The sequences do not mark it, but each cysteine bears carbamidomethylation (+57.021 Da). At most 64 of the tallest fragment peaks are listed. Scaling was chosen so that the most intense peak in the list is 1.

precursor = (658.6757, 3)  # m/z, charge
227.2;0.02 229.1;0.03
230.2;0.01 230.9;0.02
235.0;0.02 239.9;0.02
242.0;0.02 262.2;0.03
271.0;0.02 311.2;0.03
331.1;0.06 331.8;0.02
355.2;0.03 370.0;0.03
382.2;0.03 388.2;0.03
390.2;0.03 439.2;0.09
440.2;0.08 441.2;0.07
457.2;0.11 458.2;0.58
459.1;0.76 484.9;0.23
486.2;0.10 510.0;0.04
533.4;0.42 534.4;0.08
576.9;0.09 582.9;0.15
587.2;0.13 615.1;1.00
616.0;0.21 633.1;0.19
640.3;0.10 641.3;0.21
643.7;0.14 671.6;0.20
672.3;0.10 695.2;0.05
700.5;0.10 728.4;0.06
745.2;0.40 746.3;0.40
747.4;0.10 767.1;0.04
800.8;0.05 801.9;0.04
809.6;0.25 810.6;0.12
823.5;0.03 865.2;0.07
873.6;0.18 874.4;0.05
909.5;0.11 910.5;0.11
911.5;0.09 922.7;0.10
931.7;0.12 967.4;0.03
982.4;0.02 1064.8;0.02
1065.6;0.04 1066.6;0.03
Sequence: (fo)-LSQEFLYPHLNFPNVK, fair; else LS(fo)QEFLYPHLNFPNVK, speculative
Same sequence; the site is what is uncertain.
Protein's organism: Saccharomyces cerevisiae
Measured neutral mass: 1973.005 Da
Peak annotations, assuming the first:
* 457.2 = y4
* 484.9 = y8++
* 1065.6 = y9
* 533.4 = y9++
* 615.1 = y10++
* 671.6 = y11++
* 745.2 = y12++
* 809.6 = y13++
* 873.6 = y14++
* 582.9 = y14+++
* 486.2 = b4
* 633.1 = b5
* 909.5 = b7
* 439.2 = y4-H2O
* 587.2 = y5-NH3
* 728.4 = b6-H2O
* 458.2 = a4
* 1066.6 = y9 isotope

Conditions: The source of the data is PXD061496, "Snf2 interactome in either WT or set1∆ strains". The sample under study is from Saccharomyces cerevisiae. Experimental condition: material: Snf2-GFP affinity purification; extract: GFP nanobody pull-down, in-gel trypsin digest. Enzyme used for proteolysis: trypsin. Tandem mass spectra were obtained on Orbitrap Fusion. MS2 resolution: low (0.5 m/z tolerance).